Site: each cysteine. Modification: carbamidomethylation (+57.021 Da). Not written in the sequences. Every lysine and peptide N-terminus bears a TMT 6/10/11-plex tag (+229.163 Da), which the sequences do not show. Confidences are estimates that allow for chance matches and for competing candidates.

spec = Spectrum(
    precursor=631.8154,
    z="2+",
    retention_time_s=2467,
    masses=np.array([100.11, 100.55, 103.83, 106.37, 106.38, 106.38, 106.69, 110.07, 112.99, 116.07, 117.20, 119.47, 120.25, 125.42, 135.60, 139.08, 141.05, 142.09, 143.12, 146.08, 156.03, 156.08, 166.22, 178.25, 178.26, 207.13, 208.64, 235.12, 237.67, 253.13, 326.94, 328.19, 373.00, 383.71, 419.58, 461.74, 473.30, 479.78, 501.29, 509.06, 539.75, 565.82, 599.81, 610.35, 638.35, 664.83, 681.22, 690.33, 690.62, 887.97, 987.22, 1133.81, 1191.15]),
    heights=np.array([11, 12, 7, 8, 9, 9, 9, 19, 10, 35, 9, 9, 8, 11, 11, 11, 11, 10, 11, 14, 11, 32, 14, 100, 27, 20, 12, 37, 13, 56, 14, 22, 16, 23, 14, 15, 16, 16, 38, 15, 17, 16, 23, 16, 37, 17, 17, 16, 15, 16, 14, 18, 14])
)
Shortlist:
1. DGVHQPM[+15.9949]PH (probable)
2. DGVHQP[+15.9949]MPH (outside chance)
Modified residues: oxidation on M7; Calculated mass: 1261.6076 Da; Error: +6.8 ppm; Intensity explained: 30%; Cleavages seen: 5 of 8; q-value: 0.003; From protein: Prokaryotic membrane lipoprotein lipid attachment site profile (Dhaf_3190, B8G1F8); Peptide ends: one end was not made by the enzyme; Residues the ladder does not order: D1-V3, P6-M7
Fragment assignments (best match):
ion	m/z
imm H	110.07
y1	156.08
y2-H2O	235.12
y2	253.13
b5++	383.71
a3	473.30
b3	501.29
prec-CH4SO++	599.81
a4	610.35
b4	638.35

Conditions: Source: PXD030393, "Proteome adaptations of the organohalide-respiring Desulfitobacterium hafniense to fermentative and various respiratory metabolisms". organism=Desulfitobacterium hafniense DCB-2. Peptides were generated by digestion with trypsin. The instrument was Orbitrap Fusion Lumos, and the fragmentation method was HCD.